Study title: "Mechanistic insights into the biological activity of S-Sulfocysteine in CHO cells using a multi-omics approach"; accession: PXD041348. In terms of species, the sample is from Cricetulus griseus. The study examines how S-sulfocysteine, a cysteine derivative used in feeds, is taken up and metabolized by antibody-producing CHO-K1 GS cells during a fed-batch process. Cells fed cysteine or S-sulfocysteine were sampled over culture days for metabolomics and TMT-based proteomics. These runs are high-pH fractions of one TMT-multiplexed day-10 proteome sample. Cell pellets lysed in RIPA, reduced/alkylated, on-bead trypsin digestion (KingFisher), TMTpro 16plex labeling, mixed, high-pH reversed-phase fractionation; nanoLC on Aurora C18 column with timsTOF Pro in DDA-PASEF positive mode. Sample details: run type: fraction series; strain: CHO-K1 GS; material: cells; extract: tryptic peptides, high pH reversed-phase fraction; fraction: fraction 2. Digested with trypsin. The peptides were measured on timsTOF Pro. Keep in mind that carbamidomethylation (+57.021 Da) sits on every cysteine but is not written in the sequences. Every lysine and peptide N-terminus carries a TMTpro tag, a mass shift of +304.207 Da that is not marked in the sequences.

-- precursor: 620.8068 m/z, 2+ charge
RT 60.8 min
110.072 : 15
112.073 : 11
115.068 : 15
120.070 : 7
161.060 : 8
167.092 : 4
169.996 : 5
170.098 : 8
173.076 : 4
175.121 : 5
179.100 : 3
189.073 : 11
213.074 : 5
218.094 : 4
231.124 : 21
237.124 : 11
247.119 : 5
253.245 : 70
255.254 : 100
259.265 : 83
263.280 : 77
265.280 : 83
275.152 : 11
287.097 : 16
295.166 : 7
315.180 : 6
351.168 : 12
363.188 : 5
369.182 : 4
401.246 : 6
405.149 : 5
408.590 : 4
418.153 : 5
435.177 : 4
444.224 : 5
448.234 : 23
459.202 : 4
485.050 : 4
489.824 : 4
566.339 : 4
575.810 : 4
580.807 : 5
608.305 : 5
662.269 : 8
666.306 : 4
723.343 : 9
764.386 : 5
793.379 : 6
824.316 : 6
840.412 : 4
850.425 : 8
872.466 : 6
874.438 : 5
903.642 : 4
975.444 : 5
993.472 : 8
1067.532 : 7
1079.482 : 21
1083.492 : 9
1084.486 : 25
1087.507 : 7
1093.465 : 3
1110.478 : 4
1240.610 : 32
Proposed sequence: NMGADLCR
Reliability: likely, 80%
Measured neutral mass: 1239.599 Da
Marked peaks: 175.121 [y1]; 448.234 [y3]; 793.379 [b5]; 1240.610 [precursor]